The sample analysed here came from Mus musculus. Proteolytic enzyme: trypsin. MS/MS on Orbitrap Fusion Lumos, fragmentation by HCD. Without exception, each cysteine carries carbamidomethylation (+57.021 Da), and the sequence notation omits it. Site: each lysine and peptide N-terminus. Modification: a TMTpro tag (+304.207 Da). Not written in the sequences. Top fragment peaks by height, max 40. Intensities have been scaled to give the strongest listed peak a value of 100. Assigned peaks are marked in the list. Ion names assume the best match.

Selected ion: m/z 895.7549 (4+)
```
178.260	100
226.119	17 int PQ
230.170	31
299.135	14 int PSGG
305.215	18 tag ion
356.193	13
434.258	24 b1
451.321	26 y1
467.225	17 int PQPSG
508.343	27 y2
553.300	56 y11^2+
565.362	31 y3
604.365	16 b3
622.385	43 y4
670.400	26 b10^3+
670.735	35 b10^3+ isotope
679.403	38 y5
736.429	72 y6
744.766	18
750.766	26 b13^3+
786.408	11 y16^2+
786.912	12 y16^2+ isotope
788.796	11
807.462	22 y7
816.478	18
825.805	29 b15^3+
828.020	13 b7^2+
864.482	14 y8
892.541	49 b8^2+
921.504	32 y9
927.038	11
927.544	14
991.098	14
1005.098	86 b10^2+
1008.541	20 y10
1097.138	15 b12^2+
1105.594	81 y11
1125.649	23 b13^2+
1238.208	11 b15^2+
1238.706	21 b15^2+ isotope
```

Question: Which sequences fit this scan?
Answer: EAVGEKKEPQPSGPQPSGGAGGGGGK (confidence 99%)

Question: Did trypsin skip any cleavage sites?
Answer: Yes, 2: after K6 and K7.

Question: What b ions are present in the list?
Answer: b1, b3, b7, b8, b10, b12, b13 and b15.